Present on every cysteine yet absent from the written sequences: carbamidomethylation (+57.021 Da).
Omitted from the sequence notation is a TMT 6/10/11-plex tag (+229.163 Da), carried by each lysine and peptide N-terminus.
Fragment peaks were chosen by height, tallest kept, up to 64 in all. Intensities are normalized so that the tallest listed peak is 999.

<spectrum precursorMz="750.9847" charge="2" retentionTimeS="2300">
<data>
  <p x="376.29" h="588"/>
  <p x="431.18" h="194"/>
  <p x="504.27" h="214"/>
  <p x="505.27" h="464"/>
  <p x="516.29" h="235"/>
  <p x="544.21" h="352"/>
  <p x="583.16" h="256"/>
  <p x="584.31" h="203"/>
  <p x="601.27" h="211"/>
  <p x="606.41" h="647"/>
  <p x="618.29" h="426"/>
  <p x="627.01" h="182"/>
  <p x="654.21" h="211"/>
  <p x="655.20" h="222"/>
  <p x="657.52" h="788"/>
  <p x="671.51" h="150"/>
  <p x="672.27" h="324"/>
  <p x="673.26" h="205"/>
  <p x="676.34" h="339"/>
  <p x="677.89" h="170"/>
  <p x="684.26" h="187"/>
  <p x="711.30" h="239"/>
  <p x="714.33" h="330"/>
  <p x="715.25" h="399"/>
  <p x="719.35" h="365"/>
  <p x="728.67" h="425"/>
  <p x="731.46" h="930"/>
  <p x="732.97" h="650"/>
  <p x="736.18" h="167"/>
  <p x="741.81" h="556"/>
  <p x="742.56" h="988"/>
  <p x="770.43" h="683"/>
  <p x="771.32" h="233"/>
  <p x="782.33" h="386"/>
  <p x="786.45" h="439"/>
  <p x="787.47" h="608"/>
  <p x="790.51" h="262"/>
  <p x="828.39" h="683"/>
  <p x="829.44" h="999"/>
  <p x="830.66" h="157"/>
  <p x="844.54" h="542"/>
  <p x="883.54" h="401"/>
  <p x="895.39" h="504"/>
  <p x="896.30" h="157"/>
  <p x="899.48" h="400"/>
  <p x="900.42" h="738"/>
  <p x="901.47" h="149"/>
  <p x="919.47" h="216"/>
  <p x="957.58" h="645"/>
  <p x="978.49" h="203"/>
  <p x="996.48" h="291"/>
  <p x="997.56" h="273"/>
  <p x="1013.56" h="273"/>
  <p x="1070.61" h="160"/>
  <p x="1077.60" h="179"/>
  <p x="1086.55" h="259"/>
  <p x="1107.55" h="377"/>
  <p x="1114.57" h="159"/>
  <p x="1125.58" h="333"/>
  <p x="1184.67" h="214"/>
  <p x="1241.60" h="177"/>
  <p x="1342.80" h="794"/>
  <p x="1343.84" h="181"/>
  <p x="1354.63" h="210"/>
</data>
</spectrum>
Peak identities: 376.29: y1 +K, 504.27: y3 +GA, 618.29: y4 +N, 731.46: y5 +I, 844.54: y6 +I, 957.58: y7 +L, 1070.61: y8 +I, 1184.67: y9 +N, 431.18: b2 +SN, 544.21: b3 +I, 657.52: b4 +L, 770.43: b5 +I, 883.54: b6 +I, 1125.58: b9 +NGA, 601.27: y4-NH3, 516.29: a3, 741.81: parent-H2O++, 771.32: b5 13C
Candidate: SNILIINGAK
ID confidence: 99%
PTMs: only the fixed ones
Calculated monoisotopic mass: 1499.9441 Da
Precursor mass error: +7.1 ppm
Cleavages seen: 8 of 9
Protein match: NADPH:quinone oxidoreductase MdaB (mdaB, P0AEY7)
Measured neutral mass: 1499.955 Da
Residues whose order the peaks leave open: G8-A9

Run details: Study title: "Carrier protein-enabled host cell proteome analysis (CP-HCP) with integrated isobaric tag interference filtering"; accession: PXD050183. The sample was obtained from Escherichia coli. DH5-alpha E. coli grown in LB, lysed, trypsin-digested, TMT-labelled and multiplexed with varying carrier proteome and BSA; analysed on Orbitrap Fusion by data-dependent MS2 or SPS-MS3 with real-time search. Proteolytic enzyme: trypsin. The spectra come from Orbitrap Fusion, and fragmentation was by CID. Fragment m/z values are accurate only to about 0.5.